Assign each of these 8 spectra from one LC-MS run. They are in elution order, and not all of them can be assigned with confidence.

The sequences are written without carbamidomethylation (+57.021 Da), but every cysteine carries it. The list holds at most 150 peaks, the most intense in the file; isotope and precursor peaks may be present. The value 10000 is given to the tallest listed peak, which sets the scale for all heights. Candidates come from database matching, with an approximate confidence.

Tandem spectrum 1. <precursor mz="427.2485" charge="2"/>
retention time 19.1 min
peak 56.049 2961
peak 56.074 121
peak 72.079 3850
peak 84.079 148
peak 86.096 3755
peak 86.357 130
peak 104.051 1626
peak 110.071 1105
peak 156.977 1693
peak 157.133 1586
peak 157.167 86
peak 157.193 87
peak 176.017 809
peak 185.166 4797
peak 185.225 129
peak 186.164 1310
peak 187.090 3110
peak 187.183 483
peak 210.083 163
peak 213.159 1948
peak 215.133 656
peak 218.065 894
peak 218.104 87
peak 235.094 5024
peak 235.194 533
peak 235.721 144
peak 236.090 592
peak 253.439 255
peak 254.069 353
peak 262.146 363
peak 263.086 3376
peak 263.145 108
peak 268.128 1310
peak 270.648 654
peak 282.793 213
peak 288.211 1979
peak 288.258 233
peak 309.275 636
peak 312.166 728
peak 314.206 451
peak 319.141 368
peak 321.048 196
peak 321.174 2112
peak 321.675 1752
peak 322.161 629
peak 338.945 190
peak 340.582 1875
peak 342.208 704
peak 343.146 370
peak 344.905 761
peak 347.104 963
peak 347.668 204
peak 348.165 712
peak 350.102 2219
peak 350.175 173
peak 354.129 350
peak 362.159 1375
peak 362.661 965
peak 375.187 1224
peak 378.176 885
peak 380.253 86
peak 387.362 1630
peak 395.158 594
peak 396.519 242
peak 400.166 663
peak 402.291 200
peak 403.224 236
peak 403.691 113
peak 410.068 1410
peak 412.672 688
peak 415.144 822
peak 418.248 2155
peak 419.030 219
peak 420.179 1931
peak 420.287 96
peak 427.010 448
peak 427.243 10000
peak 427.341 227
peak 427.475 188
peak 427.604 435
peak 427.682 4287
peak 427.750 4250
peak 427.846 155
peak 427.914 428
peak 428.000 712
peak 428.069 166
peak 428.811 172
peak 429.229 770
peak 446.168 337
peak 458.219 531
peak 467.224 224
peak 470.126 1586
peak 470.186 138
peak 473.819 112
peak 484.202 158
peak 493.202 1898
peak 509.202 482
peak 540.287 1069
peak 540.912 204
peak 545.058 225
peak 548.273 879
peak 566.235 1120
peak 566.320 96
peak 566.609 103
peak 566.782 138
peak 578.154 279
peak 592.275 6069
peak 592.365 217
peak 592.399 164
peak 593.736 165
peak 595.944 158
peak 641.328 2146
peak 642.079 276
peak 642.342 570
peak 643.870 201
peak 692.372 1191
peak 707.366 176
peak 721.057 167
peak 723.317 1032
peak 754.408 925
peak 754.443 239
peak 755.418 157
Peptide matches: none found

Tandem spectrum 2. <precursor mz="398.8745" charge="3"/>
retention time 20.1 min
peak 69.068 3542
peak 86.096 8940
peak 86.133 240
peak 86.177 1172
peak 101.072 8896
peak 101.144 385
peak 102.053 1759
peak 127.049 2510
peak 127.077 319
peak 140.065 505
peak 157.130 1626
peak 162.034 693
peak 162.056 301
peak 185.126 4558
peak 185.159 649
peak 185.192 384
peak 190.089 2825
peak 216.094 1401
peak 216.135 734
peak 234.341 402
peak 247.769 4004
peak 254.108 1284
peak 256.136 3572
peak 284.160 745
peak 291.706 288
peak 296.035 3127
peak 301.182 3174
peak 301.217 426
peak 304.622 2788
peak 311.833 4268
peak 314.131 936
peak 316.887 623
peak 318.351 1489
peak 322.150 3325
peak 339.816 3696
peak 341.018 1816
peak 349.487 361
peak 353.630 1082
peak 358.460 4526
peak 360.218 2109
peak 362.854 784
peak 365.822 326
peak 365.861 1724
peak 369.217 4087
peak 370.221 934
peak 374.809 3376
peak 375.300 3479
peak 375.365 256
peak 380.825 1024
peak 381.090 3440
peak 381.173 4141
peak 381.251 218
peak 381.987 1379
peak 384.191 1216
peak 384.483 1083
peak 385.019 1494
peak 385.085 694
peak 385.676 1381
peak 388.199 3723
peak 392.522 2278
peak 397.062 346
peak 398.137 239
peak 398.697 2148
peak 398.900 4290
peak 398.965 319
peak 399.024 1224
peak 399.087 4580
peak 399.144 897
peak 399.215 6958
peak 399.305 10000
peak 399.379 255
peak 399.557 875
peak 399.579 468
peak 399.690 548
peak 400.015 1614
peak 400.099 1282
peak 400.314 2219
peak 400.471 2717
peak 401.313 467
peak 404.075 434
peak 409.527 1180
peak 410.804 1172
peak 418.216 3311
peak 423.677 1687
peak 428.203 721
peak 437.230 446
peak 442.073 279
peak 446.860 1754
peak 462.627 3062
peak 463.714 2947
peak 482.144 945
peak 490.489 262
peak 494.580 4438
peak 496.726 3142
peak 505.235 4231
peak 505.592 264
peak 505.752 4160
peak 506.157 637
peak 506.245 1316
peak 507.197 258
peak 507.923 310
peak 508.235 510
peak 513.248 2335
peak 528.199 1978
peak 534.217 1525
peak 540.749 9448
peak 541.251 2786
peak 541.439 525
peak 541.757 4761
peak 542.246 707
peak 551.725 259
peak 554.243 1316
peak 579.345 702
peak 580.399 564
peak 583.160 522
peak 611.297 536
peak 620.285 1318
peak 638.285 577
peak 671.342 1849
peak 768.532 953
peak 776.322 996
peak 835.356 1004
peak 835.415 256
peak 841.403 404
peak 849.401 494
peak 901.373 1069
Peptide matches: unknown

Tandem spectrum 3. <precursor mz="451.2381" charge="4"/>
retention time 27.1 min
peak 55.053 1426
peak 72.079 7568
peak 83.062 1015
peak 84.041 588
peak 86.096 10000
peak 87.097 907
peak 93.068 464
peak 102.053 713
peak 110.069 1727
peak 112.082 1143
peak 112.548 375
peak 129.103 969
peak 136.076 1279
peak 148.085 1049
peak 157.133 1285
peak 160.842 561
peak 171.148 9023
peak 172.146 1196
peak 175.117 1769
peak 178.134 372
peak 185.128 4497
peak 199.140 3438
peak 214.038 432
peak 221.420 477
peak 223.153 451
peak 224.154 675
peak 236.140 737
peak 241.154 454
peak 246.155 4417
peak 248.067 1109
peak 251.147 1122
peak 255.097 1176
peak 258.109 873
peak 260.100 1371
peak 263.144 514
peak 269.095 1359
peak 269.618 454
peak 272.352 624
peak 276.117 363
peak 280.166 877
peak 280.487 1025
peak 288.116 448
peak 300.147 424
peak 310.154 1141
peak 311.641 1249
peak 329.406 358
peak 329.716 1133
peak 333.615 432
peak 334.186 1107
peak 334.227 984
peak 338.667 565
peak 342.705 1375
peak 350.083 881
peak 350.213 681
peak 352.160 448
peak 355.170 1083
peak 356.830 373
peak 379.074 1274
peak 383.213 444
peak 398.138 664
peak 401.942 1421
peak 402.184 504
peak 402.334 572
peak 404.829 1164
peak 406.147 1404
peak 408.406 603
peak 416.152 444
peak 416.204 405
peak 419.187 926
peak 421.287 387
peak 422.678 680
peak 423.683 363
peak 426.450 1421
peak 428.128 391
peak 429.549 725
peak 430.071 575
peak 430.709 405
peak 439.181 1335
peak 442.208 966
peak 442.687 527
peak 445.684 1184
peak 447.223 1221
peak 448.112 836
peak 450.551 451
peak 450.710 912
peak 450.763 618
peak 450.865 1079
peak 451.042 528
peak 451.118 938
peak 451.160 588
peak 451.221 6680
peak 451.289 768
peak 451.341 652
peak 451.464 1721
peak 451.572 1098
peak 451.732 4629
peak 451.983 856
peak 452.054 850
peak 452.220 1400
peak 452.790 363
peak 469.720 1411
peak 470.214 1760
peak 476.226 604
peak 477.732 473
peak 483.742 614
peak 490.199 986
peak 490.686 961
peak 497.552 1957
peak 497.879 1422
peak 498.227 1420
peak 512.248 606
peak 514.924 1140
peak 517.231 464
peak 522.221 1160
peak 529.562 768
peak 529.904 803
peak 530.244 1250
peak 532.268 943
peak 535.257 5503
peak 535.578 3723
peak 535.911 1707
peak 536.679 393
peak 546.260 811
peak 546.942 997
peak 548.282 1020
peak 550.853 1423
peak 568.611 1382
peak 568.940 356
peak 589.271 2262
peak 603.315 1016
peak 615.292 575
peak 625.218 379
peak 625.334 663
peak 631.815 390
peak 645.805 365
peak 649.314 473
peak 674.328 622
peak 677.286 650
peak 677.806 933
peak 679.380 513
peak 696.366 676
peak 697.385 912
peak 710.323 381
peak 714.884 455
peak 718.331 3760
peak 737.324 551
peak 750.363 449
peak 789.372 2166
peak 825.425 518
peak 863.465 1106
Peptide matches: no peptide assigned

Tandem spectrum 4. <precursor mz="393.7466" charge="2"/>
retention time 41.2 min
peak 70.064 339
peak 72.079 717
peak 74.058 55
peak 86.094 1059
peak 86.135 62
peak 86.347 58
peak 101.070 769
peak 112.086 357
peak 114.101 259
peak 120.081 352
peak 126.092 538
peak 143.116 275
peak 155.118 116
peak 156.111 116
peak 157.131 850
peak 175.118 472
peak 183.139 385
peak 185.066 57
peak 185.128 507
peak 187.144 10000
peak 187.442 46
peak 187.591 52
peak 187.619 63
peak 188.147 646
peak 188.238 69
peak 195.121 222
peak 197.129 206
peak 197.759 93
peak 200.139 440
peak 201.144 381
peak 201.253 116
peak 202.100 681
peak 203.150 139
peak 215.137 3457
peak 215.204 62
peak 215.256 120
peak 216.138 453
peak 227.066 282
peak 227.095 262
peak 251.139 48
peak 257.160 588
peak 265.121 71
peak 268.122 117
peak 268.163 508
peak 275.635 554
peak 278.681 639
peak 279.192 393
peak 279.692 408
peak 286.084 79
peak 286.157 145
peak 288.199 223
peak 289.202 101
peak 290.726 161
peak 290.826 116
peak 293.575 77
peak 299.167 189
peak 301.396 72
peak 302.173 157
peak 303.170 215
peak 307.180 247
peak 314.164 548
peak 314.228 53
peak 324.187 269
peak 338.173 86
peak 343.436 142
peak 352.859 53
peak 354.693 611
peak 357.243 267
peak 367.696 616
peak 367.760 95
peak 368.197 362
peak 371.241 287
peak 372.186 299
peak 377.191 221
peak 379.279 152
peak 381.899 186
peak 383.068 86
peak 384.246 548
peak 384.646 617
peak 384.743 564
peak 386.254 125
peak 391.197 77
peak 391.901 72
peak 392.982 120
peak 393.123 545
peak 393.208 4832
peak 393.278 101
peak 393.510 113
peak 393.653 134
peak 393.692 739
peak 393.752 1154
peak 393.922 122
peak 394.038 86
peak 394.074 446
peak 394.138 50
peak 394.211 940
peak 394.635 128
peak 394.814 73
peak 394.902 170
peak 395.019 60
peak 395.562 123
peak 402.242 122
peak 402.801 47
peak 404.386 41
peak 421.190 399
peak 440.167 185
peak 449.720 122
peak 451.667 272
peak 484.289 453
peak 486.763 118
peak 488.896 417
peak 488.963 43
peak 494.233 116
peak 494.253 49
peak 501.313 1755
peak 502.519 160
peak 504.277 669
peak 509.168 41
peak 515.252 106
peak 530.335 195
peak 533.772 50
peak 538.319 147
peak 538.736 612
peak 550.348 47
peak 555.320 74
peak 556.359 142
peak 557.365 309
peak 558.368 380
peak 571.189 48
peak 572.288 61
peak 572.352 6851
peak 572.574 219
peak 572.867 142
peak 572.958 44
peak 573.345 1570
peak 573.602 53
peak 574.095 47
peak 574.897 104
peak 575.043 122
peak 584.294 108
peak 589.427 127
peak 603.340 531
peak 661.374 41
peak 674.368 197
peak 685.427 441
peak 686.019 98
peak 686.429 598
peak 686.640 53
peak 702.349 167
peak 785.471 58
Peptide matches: no reliable match

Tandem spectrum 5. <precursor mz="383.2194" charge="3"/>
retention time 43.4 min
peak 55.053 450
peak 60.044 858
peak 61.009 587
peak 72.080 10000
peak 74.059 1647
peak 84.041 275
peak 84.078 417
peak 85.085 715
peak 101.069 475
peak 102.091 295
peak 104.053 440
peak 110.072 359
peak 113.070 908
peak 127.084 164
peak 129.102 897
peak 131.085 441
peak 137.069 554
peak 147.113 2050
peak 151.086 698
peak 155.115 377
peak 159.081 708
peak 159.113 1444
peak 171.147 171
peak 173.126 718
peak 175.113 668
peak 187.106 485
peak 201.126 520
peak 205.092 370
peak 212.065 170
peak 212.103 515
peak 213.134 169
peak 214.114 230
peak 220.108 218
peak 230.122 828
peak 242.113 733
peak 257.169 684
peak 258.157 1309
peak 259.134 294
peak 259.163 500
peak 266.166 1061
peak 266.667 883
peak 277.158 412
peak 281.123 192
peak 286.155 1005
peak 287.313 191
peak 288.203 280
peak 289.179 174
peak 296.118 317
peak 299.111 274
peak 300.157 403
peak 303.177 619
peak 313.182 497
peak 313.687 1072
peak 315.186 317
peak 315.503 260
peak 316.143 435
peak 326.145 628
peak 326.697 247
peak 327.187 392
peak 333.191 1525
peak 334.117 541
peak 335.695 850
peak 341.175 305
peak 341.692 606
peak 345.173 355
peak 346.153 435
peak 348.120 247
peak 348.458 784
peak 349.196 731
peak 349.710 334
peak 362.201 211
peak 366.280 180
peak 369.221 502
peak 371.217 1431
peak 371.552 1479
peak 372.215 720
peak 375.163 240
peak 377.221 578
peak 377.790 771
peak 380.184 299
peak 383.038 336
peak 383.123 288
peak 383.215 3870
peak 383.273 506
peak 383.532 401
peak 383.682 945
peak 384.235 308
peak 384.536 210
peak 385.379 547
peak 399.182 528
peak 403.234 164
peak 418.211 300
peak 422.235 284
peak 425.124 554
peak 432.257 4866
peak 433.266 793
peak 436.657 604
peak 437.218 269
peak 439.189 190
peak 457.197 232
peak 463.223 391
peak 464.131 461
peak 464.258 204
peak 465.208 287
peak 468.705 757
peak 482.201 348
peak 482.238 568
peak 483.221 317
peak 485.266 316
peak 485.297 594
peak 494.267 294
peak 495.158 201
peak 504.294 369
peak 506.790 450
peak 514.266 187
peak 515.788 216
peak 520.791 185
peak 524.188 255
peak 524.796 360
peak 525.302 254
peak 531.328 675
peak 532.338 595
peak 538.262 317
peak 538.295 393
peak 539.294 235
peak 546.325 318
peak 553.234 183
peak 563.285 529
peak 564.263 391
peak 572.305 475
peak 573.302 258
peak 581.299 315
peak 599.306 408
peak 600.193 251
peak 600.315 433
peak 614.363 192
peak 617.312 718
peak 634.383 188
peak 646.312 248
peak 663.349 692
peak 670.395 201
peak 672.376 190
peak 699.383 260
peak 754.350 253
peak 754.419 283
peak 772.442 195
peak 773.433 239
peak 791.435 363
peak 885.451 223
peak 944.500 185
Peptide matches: none found

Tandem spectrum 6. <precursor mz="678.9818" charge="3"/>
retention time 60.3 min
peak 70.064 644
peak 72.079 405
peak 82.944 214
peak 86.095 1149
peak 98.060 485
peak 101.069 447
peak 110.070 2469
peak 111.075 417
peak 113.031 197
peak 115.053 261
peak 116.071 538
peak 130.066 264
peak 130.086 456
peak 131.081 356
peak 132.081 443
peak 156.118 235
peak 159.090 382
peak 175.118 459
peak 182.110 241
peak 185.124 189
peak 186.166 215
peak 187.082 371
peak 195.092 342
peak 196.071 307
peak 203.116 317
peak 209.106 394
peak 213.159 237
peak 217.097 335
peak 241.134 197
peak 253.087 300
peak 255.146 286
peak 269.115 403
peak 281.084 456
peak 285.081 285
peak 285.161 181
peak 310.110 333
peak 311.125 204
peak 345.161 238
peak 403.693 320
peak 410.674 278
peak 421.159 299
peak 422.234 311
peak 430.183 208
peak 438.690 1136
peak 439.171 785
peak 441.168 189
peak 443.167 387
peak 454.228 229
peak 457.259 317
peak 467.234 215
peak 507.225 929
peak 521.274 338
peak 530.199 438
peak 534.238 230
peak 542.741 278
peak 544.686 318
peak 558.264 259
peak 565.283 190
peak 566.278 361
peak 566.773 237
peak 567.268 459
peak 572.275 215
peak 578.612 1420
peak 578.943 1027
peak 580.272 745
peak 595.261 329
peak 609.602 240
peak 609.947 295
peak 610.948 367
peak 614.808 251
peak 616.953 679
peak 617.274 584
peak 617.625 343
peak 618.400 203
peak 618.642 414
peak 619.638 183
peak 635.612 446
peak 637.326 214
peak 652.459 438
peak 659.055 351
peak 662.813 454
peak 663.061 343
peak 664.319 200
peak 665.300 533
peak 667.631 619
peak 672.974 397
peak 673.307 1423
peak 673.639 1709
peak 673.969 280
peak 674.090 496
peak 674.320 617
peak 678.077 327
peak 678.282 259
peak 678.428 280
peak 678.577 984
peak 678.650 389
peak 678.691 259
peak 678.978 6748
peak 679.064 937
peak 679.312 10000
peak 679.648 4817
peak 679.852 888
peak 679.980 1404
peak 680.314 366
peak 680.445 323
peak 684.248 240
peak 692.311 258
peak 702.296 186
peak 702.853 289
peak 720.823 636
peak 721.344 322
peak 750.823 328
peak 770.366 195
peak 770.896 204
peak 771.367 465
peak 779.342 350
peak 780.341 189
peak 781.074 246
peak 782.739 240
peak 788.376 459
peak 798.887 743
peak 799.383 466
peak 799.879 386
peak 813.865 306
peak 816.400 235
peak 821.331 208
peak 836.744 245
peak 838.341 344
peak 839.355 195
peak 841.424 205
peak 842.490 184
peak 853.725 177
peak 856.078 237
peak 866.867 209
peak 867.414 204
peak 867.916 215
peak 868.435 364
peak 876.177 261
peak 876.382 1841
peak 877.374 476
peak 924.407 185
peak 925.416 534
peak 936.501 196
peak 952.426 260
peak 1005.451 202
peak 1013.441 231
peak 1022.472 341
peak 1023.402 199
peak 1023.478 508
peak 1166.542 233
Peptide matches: {"WDHGVGWLAHPDETMQR": "99%"}
Annotation: Imm-P 70.064, Imm-V 72.079, Imm-L/I 86.095, Imm-Q 101.069, Imm-H 110.070, Imm-H 13C 111.075, Imm-W 159.090, y1 175.118, b7-H2O++ 410.674, b3-H2O 421.159, y7-NH3++ 430.183, y7++ 438.690, b3 439.171, y8++ 507.225, y9-NH3++ 534.238, y9++ 542.741, a5 567.268, y15+++ 578.612, y15+++ 13C 578.943, b10++ 580.272, b5 595.261, y16+++ 616.953, precursor-H2O+++ 672.974, precursor-NH3+++ 673.307, precursor-NH3+++ 13C 673.639, precursor-NH3+++ 13C2 673.969, precursor+++ 678.978, precursor+++ 13C 679.312, precursor+++ 13C2 679.648, precursor+++ 13C3 679.980, y11++ 692.311, y12++ 720.823, b13++ 750.823, y13++ 770.366, y6 779.342, y6 13C 780.341, y14++ 798.887, y14++ 13C 799.383, y14++ 13C2 799.879, b15++ 866.867, y15++ 867.414, y15++ 13C 867.916, y7 876.382, y8 1013.441, b9 1022.472

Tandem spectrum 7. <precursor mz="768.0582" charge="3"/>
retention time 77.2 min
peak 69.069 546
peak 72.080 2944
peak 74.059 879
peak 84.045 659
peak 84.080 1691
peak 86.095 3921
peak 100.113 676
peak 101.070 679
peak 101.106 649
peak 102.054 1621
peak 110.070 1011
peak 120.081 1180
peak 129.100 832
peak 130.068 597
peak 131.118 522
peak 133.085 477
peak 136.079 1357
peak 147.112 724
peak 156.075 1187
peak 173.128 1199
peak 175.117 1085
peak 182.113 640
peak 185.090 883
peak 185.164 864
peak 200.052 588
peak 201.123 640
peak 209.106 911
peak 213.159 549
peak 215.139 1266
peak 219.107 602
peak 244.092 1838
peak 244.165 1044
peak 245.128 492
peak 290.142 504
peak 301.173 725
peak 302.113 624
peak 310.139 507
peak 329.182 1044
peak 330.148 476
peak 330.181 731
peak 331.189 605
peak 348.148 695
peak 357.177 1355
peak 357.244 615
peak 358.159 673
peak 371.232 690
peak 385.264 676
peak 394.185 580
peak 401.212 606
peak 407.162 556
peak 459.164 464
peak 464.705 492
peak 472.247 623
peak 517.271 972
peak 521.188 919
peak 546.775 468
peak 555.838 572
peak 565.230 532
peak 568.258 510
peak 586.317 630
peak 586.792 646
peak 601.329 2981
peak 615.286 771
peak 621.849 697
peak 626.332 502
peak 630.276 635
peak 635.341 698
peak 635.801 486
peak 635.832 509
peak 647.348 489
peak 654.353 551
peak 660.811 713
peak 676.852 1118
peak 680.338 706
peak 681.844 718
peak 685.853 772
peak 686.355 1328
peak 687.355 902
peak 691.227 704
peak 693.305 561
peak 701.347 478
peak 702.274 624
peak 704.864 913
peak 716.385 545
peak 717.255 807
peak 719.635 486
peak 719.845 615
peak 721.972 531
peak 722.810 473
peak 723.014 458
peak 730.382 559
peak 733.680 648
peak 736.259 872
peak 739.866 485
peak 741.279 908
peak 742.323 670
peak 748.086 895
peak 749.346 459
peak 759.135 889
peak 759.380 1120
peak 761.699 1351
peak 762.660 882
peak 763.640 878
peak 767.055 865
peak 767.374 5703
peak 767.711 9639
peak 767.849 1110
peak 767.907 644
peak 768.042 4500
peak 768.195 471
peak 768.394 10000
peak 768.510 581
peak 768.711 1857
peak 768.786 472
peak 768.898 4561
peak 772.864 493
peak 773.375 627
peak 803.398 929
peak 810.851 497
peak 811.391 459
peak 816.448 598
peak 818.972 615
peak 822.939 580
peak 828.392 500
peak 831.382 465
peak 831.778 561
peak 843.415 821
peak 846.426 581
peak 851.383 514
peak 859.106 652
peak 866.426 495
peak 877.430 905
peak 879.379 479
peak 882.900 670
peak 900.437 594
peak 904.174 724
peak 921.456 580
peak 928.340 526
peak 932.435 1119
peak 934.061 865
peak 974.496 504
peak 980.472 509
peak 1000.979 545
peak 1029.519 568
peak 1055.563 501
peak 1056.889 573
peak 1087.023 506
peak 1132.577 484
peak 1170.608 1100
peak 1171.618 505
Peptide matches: {"LTEDVRDIIDVTESDPDTIR": "35%"}
Annotation: Imm-V 72.080, Imm-T 74.059, Imm-E-H2O 84.045, Imm-L/I 86.095, Imm-E 102.054, y1 175.117, b2 215.139, y5++ 301.173, y5 601.329, y11-H2O++ 615.286, b11-H2O++ 626.332, b11++ 635.341, b12-H2O++ 676.852, b12++ 685.853, y7 803.398, b7-H2O 811.391, y8 932.435, b9 1055.563, b10 1170.608, b10 13C 1171.618

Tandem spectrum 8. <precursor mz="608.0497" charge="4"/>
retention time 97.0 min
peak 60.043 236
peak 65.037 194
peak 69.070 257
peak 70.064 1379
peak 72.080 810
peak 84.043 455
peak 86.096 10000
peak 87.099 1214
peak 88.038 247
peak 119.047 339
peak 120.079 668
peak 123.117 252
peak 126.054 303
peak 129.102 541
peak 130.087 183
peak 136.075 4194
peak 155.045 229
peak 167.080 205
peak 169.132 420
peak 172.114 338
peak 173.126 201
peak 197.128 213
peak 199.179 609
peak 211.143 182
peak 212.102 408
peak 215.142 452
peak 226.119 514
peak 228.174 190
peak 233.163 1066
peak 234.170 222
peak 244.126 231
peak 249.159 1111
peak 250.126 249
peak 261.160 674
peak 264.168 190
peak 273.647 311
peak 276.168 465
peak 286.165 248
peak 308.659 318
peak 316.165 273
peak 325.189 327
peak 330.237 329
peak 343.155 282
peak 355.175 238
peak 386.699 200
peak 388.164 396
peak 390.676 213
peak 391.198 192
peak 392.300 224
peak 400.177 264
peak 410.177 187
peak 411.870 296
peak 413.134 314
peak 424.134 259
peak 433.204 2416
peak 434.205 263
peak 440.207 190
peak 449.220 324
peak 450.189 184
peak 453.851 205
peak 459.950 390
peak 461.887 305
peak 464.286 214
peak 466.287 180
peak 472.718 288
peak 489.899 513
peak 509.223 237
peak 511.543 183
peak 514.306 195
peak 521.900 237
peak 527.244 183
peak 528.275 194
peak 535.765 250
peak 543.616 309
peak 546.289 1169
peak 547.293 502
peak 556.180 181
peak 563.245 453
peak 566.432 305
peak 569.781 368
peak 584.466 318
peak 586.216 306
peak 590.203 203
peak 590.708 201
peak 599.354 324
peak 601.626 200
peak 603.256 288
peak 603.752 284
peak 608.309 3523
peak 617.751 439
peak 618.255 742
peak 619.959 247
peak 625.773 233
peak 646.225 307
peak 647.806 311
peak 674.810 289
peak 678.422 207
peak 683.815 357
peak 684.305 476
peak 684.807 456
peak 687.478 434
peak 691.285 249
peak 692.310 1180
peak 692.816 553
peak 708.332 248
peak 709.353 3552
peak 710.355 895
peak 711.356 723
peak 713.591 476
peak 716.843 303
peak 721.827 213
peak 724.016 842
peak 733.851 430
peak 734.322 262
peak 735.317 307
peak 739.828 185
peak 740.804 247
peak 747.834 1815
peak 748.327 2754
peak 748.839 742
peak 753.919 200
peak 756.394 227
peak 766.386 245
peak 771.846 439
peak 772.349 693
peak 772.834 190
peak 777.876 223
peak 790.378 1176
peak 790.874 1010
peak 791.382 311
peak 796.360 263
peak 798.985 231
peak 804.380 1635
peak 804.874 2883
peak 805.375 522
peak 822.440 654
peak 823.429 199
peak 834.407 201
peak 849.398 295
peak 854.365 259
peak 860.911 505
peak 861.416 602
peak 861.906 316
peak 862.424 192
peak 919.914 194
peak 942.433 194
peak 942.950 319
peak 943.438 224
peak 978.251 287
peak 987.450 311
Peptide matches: unknown

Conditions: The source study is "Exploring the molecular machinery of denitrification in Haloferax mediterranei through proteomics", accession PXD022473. The sample was prepared from Haloferax mediterranei ATCC 33500. Sample conditions: strain: R-4 (ATCC 33500); material: membrane fraction (detergent micelles); genotype: wild type; treatment: anaerobic with 50 mM nitrate (denitrifying); time: 6 days anaerobic incubation; medium: 20% salt water with 0.5% yeast extract; extract: Triton X-100 solubilised membrane proteins; method: reversed-phase peptide LC, positive ESI QTOF, Auto MS/MS. Protease: trypsin. Dissociation method: CID.